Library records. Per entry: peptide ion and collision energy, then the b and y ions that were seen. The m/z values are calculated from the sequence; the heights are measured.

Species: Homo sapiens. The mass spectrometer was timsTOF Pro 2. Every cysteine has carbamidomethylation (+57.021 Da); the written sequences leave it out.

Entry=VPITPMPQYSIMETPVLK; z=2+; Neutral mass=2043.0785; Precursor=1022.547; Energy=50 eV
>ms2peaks
(260.197 : 1.00) y2 | (411.260 : 0.72) b4 |
(456.318 : 0.63) y4 | (817.449 : 0.75) y7 |
(1027.528 : 0.56) b9
$$$$

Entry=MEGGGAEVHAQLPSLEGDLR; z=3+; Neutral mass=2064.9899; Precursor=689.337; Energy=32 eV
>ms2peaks
(261.090 : 0.19) b2 | (288.203 : 0.36) y2 |
(443.735 : 0.11) y8 2+ | (460.251 : 0.28) y4 |
(470.203 : 0.13) b10 2+ | (503.192 : 0.21) b6 |
(534.232 : 0.11) b11 2+ | (589.294 : 0.26) y5 |
(590.774 : 0.08) b12 2+ | (599.825 : 0.17) y11 2+ |
(639.301 : 0.14) b13 2+ | (668.354 : 0.32) y12 2+ |
(702.378 : 0.28) y6 | (717.889 : 0.24) y13 2+ |
(739.359 : 0.10) b15 2+ | (782.410 : 0.12) y14 2+ |
(789.410 : 0.17) y7 | (803.880 : 0.16) b16 2+ |
(817.928 : 0.23) y15 2+ | (846.439 : 0.28) y16 2+ |
(868.362 : 0.21) b9 | (874.950 : 0.18) y17 2+ |
(886.463 : 0.40) y8 | (903.461 : 1.00) y18 2+ |
(939.399 : 0.10) b10 | (967.982 : 0.24) y19 2+ |
(999.547 : 0.11) y9 | (1067.458 : 0.13) b11 |
(1127.605 : 0.10) y10 | (1198.643 : 0.19) y11 |
(1335.702 : 0.04) y12 | (1434.770 : 0.11) y13
$$$$

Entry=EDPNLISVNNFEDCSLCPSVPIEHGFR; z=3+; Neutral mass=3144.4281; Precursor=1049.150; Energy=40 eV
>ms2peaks
(428.227 : 0.33) y7 2+ | (456.173 : 0.30) b4 |
(477.761 : 0.58) y8 2+ | (516.268 : 0.21) y4 |
(569.257 : 1.00) b5 | (569.804 : 0.60) y10 2+ |
(649.819 : 0.23) y11 2+ | (682.341 : 0.44) b6 |
(706.361 : 0.33) y12 2+ | (749.877 : 0.42) y13 2+ |
(758.394 : 0.13) y6 | (769.373 : 0.16) b7 |
(855.447 : 0.25) y7 | (868.441 : 0.39) b8 |
(887.406 : 0.30) y15 2+ | (951.927 : 0.14) y16 2+ |
(954.516 : 0.18) y8 | (982.484 : 0.22) b9 |
(1025.462 : 0.39) y17 2+ | (1082.483 : 0.17) y18 2+ |
(1138.600 : 0.55) y10 | (1139.504 : 0.34) y19 2+ |
(1189.039 : 0.61) y20 2+ | (1232.555 : 0.64) y21 2+ |
(1243.595 : 0.23) b11 | (1289.097 : 0.45) y22 2+ |
(1298.631 : 0.30) y11 | (1345.639 : 0.29) y23 2+ |
(1486.166 : 0.39) b26 2+ | (1487.665 : 0.37) b13
$$$$

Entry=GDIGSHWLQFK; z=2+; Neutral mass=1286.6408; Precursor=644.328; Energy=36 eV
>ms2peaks
(294.181 : 0.71) y2 | (343.161 : 0.85) b4 |
(422.240 : 0.62) y3 | (535.324 : 0.58) y4 |
(567.252 : 0.38) b6 | (721.403 : 0.44) y5 |
(753.331 : 1.00) b7 | (858.462 : 0.50) y6 |
(866.416 : 0.41) b8 | (945.494 : 0.37) y7 |
(994.474 : 0.80) b9 | (1002.516 : 0.86) y8 |
(1141.542 : 0.46) b10
$$$$

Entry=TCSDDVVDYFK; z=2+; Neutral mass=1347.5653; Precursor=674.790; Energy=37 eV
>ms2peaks
(262.086 : 0.30) b2 | (294.181 : 0.46) y2 |
(457.245 : 0.37) y3 | (464.145 : 0.28) b4 |
(572.271 : 0.50) y4 | (579.172 : 0.78) b5 |
(671.340 : 1.00) y5 | (678.240 : 0.27) b6 |
(770.408 : 0.52) y6 | (885.435 : 0.35) y7 |
(1000.462 : 0.40) y8 | (1087.494 : 0.39) y9
$$$$

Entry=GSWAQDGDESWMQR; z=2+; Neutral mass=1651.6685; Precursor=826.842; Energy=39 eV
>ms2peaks
(331.140 : 0.82) b3 | (402.177 : 0.96) b4 |
(434.218 : 0.92) y3 | (530.236 : 1.00) b5 |
(620.297 : 0.18) y4 | (645.263 : 0.68) b6 |
(707.329 : 0.87) y5 | (817.311 : 0.36) b8 |
(836.372 : 0.67) y6 | (946.354 : 0.73) b9 |
(951.399 : 0.59) y7 | (1008.420 : 0.82) y8 |
(1033.386 : 0.48) b10 | (1123.447 : 0.79) y9 |
(1251.506 : 0.51) y10 | (1322.543 : 0.47) y11
$$$$

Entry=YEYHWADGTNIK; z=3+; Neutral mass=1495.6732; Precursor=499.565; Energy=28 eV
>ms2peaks
(521.259 : 1.00) y9 2+ | (532.309 : 0.58) y5 |
(593.235 : 0.83) b4 | (647.336 : 0.32) y6 |
(667.312 : 0.52) y11 2+ | (718.373 : 0.53) y7 |
(904.452 : 0.45) y8 | (1041.511 : 0.34) y9 |
(1123.448 : 0.34) b9 | (1237.491 : 0.27) b10
$$$$

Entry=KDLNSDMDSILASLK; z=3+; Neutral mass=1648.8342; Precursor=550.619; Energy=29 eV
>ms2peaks
(347.229 : 0.78) y3 | (418.266 : 0.55) y4 |
(531.350 : 0.52) y5 | (558.288 : 0.40) b5 |
(644.434 : 0.41) y6 | (673.315 : 1.00) b6 |
(731.466 : 0.31) y7 | (804.356 : 0.34) b7 |
(846.493 : 0.55) y8 | (919.383 : 0.57) b8 |
(1006.415 : 0.39) b9
$$$$

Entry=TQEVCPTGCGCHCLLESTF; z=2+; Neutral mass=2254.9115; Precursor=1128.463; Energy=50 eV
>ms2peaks
(230.114 : 0.86) b2 | (354.166 : 0.34) y3 |
(359.156 : 0.97) b3 | (458.225 : 0.42) b4 |
(483.209 : 0.57) y4 | (618.255 : 1.00) b5 |
(1250.460 : 0.50) b11 | (1387.519 : 0.73) b12
$$$$

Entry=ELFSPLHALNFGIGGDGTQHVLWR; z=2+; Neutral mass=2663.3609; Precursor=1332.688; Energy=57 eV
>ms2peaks
(474.282 : 0.26) y3 | (477.234 : 0.63) b4 |
(824.430 : 0.17) b7 | (838.468 : 0.62) y6 |
(895.467 : 0.90) b8 | (1008.551 : 1.00) b9 |
(1225.607 : 0.48) y11 | (1395.713 : 0.21) y13 |
(1542.781 : 0.50) y14
$$$$

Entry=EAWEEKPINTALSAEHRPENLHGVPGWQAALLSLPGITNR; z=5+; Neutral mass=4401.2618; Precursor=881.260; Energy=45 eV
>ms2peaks
(387.166 : 0.29) b3 | (429.246 : 0.28) y8 2+ |
(516.209 : 0.25) b4 | (560.315 : 0.84) y5 |
(645.251 : 0.11) b5 | (657.368 : 1.00) y6 |
(691.851 : 0.03) b12 2+ | (770.436 : 0.47) y14 2+ |
(770.452 : 0.28) y7 | (773.346 : 0.20) b6 |
(847.473 : 0.29) y16 2+ | (857.484 : 0.86) y8 |
(970.568 : 0.26) y9 | (1083.652 : 0.34) y10 |
(1208.598 : 0.32) b21 2+
$$$$

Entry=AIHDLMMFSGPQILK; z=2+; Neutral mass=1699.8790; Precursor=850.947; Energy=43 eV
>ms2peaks
(322.187 : 0.20) b3 | (437.214 : 1.00) b4 |
(550.298 : 0.72) b5 | (598.392 : 0.19) y5 |
(655.414 : 0.39) y6 | (681.339 : 0.70) b6 |
(742.446 : 0.33) y7 | (812.379 : 0.36) b7 |
(889.514 : 0.32) y8 | (1020.555 : 0.52) y9 |
(1046.480 : 0.66) b9 | (1151.595 : 0.41) y10 |
(1379.706 : 0.35) y12
$$$$